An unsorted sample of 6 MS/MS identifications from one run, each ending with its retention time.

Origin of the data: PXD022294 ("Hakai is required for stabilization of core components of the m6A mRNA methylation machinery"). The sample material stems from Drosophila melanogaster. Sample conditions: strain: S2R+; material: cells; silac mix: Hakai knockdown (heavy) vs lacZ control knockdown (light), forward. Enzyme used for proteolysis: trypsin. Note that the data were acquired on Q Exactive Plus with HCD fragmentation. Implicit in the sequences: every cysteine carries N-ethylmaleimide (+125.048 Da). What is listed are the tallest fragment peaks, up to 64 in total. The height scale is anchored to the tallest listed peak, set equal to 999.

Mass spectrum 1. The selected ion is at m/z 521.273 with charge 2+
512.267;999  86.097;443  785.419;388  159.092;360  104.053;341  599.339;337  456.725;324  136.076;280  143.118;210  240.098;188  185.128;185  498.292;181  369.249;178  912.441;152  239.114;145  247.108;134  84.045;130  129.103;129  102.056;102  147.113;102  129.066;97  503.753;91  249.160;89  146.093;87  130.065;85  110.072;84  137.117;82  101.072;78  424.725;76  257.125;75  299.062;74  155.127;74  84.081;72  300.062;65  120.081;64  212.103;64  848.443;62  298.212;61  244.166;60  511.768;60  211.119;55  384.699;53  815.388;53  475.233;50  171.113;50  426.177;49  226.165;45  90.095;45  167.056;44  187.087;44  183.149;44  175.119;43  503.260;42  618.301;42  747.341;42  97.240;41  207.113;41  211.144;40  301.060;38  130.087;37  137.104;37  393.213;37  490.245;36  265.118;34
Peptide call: QQWTEAIR[Label:13C(6)15N(4)] - 0.99
Peaks accounted for:
512.267;999(parent-H2O^2+)  86.097;443(imm L/I)  785.419;388(y6)  159.092;360(imm W)  104.053;341(unknown)  599.339;337(y5)  456.725;324(unknown)  136.076;280(unknown)  143.118;210(unknown)  240.098;188(b2-NH3)  185.128;185(y1)  498.292;181(y4)  369.249;178(y3)  912.441;152(unknown)  239.114;145(b2-H2O)  247.108;134(unknown)  84.045;130(imm E-H2O)  129.103;129(unknown)  102.056;102(imm E)  147.113;102(unknown)  129.066;97(unknown)  503.753;91(unknown)  249.160;89(unknown)  146.093;87(unknown)  130.065;85(unknown)  110.072;84(unknown)  137.117;82(unknown)  101.072;78(a1)  424.725;76(unknown)  257.125;75(b2)  299.062;74(unknown)  155.127;74(unknown)  84.081;72(unknown)  300.062;65(unknown)  120.081;64(unknown)  212.103;64(unknown)  848.443;62(unknown)  298.212;61(y2)  244.166;60(unknown)  511.768;60(unknown)  211.119;55(unknown)  384.699;53(y6-NH3^2+)  815.388;53(unknown)  475.233;50(unknown)  171.113;50(unknown)  426.177;49(b3-NH3)  226.165;45(unknown)  90.095;45(unknown)  167.056;44(unknown)  187.087;44(unknown)  183.149;44(unknown)  175.119;43(unknown)  503.260;42(unknown)  618.301;42(unknown)  747.341;42(unknown)  97.240;41(unknown)  207.113;41(unknown)  211.144;40(unknown)  301.060;38(unknown)  130.087;37(unknown)  137.104;37(unknown)  393.213;37(y6^2+)  490.245;36(unknown)  265.118;34(unknown)
tR = 55.3 min

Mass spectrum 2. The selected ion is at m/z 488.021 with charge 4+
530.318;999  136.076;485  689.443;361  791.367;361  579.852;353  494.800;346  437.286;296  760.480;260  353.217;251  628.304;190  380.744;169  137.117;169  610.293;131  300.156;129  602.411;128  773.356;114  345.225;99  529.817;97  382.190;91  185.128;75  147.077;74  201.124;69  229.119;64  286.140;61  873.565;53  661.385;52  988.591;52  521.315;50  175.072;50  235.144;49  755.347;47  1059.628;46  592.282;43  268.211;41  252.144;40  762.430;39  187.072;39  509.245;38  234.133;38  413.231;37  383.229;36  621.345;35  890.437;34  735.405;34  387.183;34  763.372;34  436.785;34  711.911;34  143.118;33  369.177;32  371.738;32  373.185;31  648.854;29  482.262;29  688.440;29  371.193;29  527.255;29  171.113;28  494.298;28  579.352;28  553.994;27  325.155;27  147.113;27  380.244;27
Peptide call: SSDK[Label:13C(6)15N(2)]TTYVADLASLK[Label:13C(6)15N(2)]PAR[Label:13C(6)15N(4)] - 0.99
Peaks accounted for:
530.318;999(y10^2+)  136.076;485(imm Y)  689.443;361(y6)  791.367;361(b7)  579.852;353(y11^2+)  494.800;346(y9^2+)  437.286;296(y8^2+)  760.480;260(y7)  353.217;251(y3)  628.304;190(b6)  380.744;169(y7^2+)  137.117;169(unknown)  610.293;131(b6-H2O)  300.156;129(int(ADL))  602.411;128(y5)  773.356;114(b7-H2O)  345.225;99(y6^2+)  529.817;97(unknown)  382.190;91(unknown)  185.128;75(y1)  147.077;74(a2)  201.124;69(int(SL))  229.119;64(int(DL))  286.140;61(int(VAD))  873.565;53(y8)  661.385;52(y12^2+)  988.591;52(y9)  521.315;50(y10-H2O^2+)  175.072;50(b2)  235.144;49(unknown)  755.347;47(unknown)  1059.628;46(y10)  592.282;43(unknown)  268.211;41(unknown)  252.144;40(int(DK[Label:13C(6)15N(2)]))  762.430;39(y14^2+)  187.072;39(int(AD))  509.245;38(b5-H2O)  234.133;38(unknown)  413.231;37(unknown)  383.229;36(unknown)  621.345;35(y17^3+)  890.437;34(b8)  735.405;34(unknown)  387.183;34(b7-H2O^2+)  763.372;34(a7)  436.785;34(unknown)  711.911;34(y13^2+)  143.118;33(int(VA-CO))  369.177;32(unknown)  371.738;32(y7-H2O^2+)  373.185;31(unknown)  648.854;29(unknown)  482.262;29(unknown)  688.440;29(unknown)  371.193;29(int(ADLA))  527.255;29(b5)  171.113;28(int(VA))  494.298;28(unknown)  579.352;28(unknown)  553.994;27(y15^3+)  325.155;27(unknown)  147.113;27(unknown)  380.244;27(unknown)
tR = 78.3 min

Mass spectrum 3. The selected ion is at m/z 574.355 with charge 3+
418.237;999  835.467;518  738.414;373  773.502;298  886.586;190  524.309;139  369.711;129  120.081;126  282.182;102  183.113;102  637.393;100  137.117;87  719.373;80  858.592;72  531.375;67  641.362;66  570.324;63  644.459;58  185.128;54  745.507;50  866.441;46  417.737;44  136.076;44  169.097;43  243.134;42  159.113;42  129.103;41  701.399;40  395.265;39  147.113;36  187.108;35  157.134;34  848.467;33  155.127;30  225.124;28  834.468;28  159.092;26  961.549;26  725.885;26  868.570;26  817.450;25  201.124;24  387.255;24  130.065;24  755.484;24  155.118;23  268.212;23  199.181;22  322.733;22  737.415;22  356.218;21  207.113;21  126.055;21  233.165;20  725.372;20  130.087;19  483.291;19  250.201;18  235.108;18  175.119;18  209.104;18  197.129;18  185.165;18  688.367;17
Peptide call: K[Label:13C(6)15N(2)]IPAILEIPPASLGQR[Label:13C(6)15N(4)] - 0.99
Peaks accounted for:
418.237;999(y8^2+)  835.467;518(y8)  738.414;373(y7)  773.502;298(b7)  886.586;190(b8)  524.309;139(int(PAILE))  369.711;129(y7^2+)  120.081;126(unknown)  282.182;102(int(IPA))  183.113;102(int(SL-H2O))  637.393;100(int(PAILEI))  137.117;87(unknown)  719.373;80(unknown)  858.592;72(a8)  531.375;67(b5)  641.362;66(y6)  570.324;63(y5)  644.459;58(b6)  185.128;54(y1)  745.507;50(a7)  866.441;46(unknown)  417.737;44(unknown)  136.076;44(unknown)  169.097;43(int(PA))  243.134;42(int(LE))  159.113;42(unknown)  129.103;41(unknown)  701.399;40(unknown)  395.265;39(int(IPAI))  147.113;36(unknown)  187.108;35(unknown)  157.134;34(unknown)  848.467;33(unknown)  155.127;30(unknown)  225.124;28(int(LE-H2O))  834.468;28(unknown)  159.092;26(unknown)  961.549;26(unknown)  725.885;26(unknown)  868.570;26(b8-H2O)  817.450;25(y8-H2O)  201.124;24(int(SL))  387.255;24(b7^2+)  130.065;24(unknown)  755.484;24(unknown)  155.118;23(unknown)  268.212;23(unknown)  199.181;22(unknown)  322.733;22(b6^2+)  737.415;22(unknown)  356.218;21(int(ILE))  207.113;21(unknown)  126.055;21(unknown)  233.165;20(unknown)  725.372;20(unknown)  130.087;19(unknown)  483.291;19(y4)  250.201;18(b2)  235.108;18(unknown)  175.119;18(unknown)  209.104;18(unknown)  197.129;18(unknown)  185.165;18(unknown)  688.367;17(unknown)
tR = 115.2 min

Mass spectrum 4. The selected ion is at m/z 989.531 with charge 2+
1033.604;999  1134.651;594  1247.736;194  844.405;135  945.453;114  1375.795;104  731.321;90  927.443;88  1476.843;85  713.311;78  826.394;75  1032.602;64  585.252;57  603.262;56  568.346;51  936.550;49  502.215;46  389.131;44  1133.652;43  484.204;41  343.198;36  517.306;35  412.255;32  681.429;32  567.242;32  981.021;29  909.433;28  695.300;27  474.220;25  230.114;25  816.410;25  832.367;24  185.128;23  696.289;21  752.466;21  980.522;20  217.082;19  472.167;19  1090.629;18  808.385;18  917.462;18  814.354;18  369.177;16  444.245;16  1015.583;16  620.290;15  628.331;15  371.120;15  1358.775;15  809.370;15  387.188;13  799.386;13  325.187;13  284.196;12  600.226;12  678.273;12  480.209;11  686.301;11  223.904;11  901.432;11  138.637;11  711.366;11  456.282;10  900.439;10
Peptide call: SEGDLTQITPPSALGVQVR[Label:13C(6)15N(4)] - 0.99
Peaks accounted for:
1033.604;999(y10)  1134.651;594(y11)  1247.736;194(y12)  844.405;135(b8)  945.453;114(b9)  1375.795;104(y13)  731.321;90(b7)  927.443;88(b9-H2O)  1476.843;85(y14)  713.311;78(b7-H2O)  826.394;75(b8-H2O)  1032.602;64(unknown)  585.252;57(b6-H2O)  603.262;56(b6)  568.346;51(y5)  936.550;49(y9)  502.215;46(b5)  389.131;44(b4)  1133.652;43(unknown)  484.204;41(b5-H2O)  343.198;36(int(LTQ))  517.306;35(y10^2+)  412.255;32(y3)  681.429;32(y6)  567.242;32(unknown)  981.021;29(parent-NH3^2+)  909.433;28(unknown)  695.300;27(unknown)  474.220;25(a5)  230.114;25(int(TQ))  816.410;25(a8)  832.367;24(unknown)  185.128;23(y1)  696.289;21(unknown)  752.466;21(y7)  980.522;20(parent-H2O^2+)  217.082;19(b2)  472.167;19(unknown)  1090.629;18(unknown)  808.385;18(unknown)  917.462;18(a9)  814.354;18(unknown)  369.177;16(unknown)  444.245;16(int(TQIT))  1015.583;16(unknown)  620.290;15(unknown)  628.331;15(unknown)  371.120;15(b4-H2O)  1358.775;15(y13-NH3)  809.370;15(unknown)  387.188;13(int(GDLT))  799.386;13(unknown)  325.187;13(int(LTQ-H2O))  284.196;12(y2)  600.226;12(unknown)  678.273;12(unknown)  480.209;11(unknown)  686.301;11(unknown)  223.904;11(unknown)  901.432;11(unknown)  138.637;11(unknown)  711.366;11(unknown)  456.282;10(int(LTQI))  900.439;10(unknown)
tR = 113.0 min

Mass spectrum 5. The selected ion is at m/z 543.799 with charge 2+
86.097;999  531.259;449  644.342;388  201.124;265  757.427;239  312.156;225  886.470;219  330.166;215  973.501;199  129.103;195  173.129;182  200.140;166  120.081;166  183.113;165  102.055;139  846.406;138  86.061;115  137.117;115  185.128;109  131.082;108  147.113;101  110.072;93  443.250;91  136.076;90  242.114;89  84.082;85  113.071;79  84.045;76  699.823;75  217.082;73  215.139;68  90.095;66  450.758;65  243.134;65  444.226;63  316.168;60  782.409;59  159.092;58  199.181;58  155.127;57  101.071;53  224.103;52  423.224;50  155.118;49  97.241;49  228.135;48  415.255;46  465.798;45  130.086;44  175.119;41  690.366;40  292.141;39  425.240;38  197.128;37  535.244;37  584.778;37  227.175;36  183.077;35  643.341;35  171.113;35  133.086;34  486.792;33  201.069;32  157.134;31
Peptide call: LSELLSQMR[Label:13C(6)15N(4)] - 0.99
Peaks accounted for:
86.097;999(imm L/I)  531.259;449(y4)  644.342;388(y5)  201.124;265(b2)  757.427;239(y6)  312.156;225(b3-H2O)  886.470;219(y7)  330.166;215(b3)  973.501;199(y8)  129.103;195(unknown)  173.129;182(a2)  200.140;166(unknown)  120.081;166(unknown)  183.113;165(b2-H2O)  102.055;139(imm E)  846.406;138(unknown)  86.061;115(unknown)  137.117;115(unknown)  185.128;109(y1)  131.082;108(unknown)  147.113;101(unknown)  110.072;93(unknown)  443.250;91(b4)  136.076;90(unknown)  242.114;89(unknown)  84.082;85(unknown)  113.071;79(unknown)  84.045;76(imm E-H2O)  699.823;75(unknown)  217.082;73(int(SE))  215.139;68(int(EL-CO))  90.095;66(unknown)  450.758;65(unknown)  243.134;65(int(EL))  444.226;63(y3)  316.168;60(y2)  782.409;59(unknown)  159.092;58(unknown)  199.181;58(int(LL-CO))  155.127;57(unknown)  101.071;53(imm Q)  224.103;52(unknown)  423.224;50(unknown)  155.118;49(unknown)  97.241;49(unknown)  228.135;48(unknown)  415.255;46(a4)  465.798;45(unknown)  130.086;44(unknown)  175.119;41(unknown)  690.366;40(unknown)  292.141;39(unknown)  425.240;38(b4-H2O)  197.128;37(unknown)  535.244;37(unknown)  584.778;37(unknown)  227.175;36(int(LL))  183.077;35(unknown)  643.341;35(unknown)  171.113;35(unknown)  133.086;34(unknown)  486.792;33(unknown)  201.069;32(unknown)  157.134;31(unknown)
tR = 77.5 min

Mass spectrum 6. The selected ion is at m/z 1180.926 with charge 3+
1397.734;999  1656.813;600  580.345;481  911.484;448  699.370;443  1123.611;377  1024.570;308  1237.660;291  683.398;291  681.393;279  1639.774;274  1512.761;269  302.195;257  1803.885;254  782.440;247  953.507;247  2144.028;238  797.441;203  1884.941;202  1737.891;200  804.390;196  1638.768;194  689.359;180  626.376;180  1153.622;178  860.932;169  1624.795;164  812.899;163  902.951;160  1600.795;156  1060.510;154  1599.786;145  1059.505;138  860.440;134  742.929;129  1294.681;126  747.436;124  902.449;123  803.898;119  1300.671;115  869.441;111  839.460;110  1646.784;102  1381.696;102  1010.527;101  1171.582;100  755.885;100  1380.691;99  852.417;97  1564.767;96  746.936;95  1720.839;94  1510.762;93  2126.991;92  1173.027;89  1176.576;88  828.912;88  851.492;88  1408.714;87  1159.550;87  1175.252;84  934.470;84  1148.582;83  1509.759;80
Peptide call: R[Label:13C(6)15N(4)]LNSVTTGNGLNGNTDLFGSDPFELNNGPNIFK[Label:13C(6)15N(2)] - 0.99
Peaks accounted for:
1397.734;999(y12)  1656.813;600(y15)  580.345;481(b5)  911.484;448(y8)  699.370;443(y12^2+)  1123.611;377(b11)  1024.570;308(y9)  1237.660;291(b12)  683.398;291(y6)  681.393;279(b6)  1639.774;274(y15-NH3)  1512.761;269(y13)  302.195;257(y2)  1803.885;254(y16)  782.440;247(b7)  953.507;247(b9)  2144.028;238(b21)  797.441;203(y7)  1884.941;202(b18)  1737.891;200(b17)  804.390;196(b16-NH3^2+)  1638.768;194(unknown)  689.359;180(unknown)  626.376;180(y5)  1153.622;178(y10)  860.932;169(b17-NH3^2+)  1624.795;164(b16)  812.899;163(b16^2+)  902.951;160(y16^2+ M+1)  1600.795;156(y14 M+1)  1060.510;154(unknown)  1599.786;145(y14)  1059.505;138(unknown)  860.440;134(b17-H2O^2+)  742.929;129(unknown)  1294.681;126(b13)  747.436;124(unknown)  902.449;123(y16^2+)  803.898;119(b16-H2O^2+)  1300.671;115(y11)  869.441;111(b17^2+)  839.460;110(b8)  1646.784;102(unknown)  1381.696;102(unknown)  1010.527;101(b10)  1171.582;100(unknown)  755.885;100(unknown)  1380.691;99(unknown)  852.417;97(unknown)  1564.767;96(unknown)  746.936;95(unknown)  1720.839;94(b17-NH3)  1510.762;93(b15 M+1)  2126.991;92(b21-NH3)  1173.027;89(unknown)  1176.576;88(unknown)  828.912;88(y15^2+)  851.492;88(unknown)  1408.714;87(b14)  1159.550;87(unknown)  1175.252;84(parent-NH3^3+)  934.470;84(b18-NH3^2+)  1148.582;83(unknown)  1509.759;80(b15)
tR = 148.9 min